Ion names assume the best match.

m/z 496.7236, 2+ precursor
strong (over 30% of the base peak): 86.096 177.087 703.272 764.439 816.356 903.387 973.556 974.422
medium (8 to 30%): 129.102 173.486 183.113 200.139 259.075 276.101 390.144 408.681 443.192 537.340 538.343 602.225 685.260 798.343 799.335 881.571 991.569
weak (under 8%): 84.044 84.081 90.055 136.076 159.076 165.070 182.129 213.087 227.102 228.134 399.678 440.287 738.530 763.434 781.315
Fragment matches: 816.356 [b7], 177.087 [y2], 86.096 [immonium L/I], 903.387 [b8], 703.272 [b6], 685.260 [b6-H2O], 390.144 [b3], 602.225 [b5], 276.101 [b2], 799.335 [b7-NH3], 798.343 [b7-H2O], 259.075 [b2-NH3], 159.076 [y2-H2O], 84.044 [immonium Q-NH3], 213.087 [internal PD], 90.055 [y1]
Call: M[+15.9949]QNPDTLSA 0.99
Monoisotopic mass: 991.4281 Da; Mass error: +4.6 ppm; Explained intensity: 59%; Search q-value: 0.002

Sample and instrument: Sample organism: Homo sapiens. Conditions of this sample: run type: fraction series; strain: SK-N-MC expressing HLA-A*02:01; material: cells; health: Ewing sarcoma; treatment: untreated; extract: HLA class I peptides (bb7.2 immunoprecipitation); fraction: 1. The samples were not digested with a protease. Acquisition instrument: Orbitrap Fusion.